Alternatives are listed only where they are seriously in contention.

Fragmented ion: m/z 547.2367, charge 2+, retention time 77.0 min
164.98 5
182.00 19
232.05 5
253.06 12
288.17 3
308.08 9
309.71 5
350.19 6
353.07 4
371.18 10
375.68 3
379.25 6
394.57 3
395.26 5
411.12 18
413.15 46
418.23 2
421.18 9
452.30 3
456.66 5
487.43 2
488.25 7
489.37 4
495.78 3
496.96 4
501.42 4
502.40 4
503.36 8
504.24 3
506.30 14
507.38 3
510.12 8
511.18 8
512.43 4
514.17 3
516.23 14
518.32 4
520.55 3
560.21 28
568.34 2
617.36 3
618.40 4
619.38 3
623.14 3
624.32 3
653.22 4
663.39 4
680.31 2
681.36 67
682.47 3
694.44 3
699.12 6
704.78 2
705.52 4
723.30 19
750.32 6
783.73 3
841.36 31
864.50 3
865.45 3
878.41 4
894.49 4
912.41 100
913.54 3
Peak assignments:
mz,ion
182.00,y1
253.06,y2
413.15,y3
560.21,y4
723.30,y5
371.18,b4
681.36,b6
841.36,b7
912.41,b8
516.23,b5-H2O
663.39,b6-H2O
506.30,a5
682.47,b6 isotope
913.54,b8 isotope
Best candidate: IAGEYFC(+57.02)AY
Certainty: high, 99%
Other candidates: none found
Modifications: carbamidomethylation on C7; Theoretical neutral mass: 1092.4586 Da; Precursor error: +0.2 ppm; Intensity explained: 62%; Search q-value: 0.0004; Organism: Mesomycoplasma hyopneumoniae; Order taken from the database: I1-E4

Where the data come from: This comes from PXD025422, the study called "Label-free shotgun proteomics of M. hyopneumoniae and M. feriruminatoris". Organisms in this study: Mesomycoplasma hyopneumoniae 232 and Mycoplasma feriruminatoris. Conditions of this sample: strain: 232; material: cells; medium: Hayflick medium without glucose with 0.5% sodium pyruvate; time: 48 h growth. The peptides come from proteins digested with trypsin. The instrument in this experiment was LTQ Orbitrap Velos; ions were fragmented by CID. MS2 resolution: low (0.5 m/z tolerance).